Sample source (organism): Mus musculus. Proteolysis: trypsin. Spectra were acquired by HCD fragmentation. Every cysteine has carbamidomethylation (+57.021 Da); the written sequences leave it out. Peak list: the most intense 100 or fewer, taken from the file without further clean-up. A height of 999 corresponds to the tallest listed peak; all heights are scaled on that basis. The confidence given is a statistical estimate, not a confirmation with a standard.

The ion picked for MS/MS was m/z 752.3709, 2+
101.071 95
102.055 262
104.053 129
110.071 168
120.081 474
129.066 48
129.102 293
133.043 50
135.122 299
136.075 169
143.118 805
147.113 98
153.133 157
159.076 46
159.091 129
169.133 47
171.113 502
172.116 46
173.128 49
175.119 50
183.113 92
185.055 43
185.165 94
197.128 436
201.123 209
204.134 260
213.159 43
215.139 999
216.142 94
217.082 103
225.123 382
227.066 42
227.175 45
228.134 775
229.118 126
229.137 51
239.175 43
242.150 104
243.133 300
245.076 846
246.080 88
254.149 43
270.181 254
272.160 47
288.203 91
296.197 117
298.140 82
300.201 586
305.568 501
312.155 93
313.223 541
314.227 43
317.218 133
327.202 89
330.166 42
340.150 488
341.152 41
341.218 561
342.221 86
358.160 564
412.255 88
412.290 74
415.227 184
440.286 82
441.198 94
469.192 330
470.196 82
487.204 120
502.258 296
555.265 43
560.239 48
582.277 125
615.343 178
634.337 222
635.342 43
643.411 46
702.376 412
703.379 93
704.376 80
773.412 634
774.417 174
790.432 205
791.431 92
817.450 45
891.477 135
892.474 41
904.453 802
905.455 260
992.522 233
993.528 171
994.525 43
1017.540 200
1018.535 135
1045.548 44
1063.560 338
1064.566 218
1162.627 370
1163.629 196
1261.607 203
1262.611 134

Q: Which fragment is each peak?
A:
y1	153.133
y2	300.201
y3	415.227
y4	502.258
y5	615.343
y6	702.376
y7	773.412
y8	904.453
y9	1017.540
y11	1261.607
b2	243.133
b3	358.160
b4	487.204
y1-H2O	135.122
b2-H2O	225.123
b3-H2O	340.150
b4-H2O	469.192
b5-H2O	582.277
a1	102.055
a2	215.139
a3	330.166
internal AS	159.076
internal SL-CO	173.128
internal SL-H2O	183.113
internal SL	201.123
internal DE-CO	217.082
internal DE-H2O	227.066
internal LD	229.118
internal DE	245.076
internal ASL-H2O	254.149
internal ASL	272.160
immonium M	104.053
immonium F	120.081
a2 iso1	216.142
internal DE iso1	246.080
b3-H2O iso1	341.152
b4-H2O iso1	470.196
y6 iso1	703.379
y6 iso2	704.376
y7 iso1	774.417
y8 iso1	905.455
y9 iso1	1018.535
y11 iso1	1262.611

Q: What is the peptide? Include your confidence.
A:
1. ELDELMASLSDFK[+6.0201] | 99%

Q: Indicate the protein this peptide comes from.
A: Paxillin (Pxn, Q8VI36), residues 265 to 277.

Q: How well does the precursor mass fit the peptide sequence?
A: With a calculated m/z of 752.3708, the error comes to +0.2 ppm.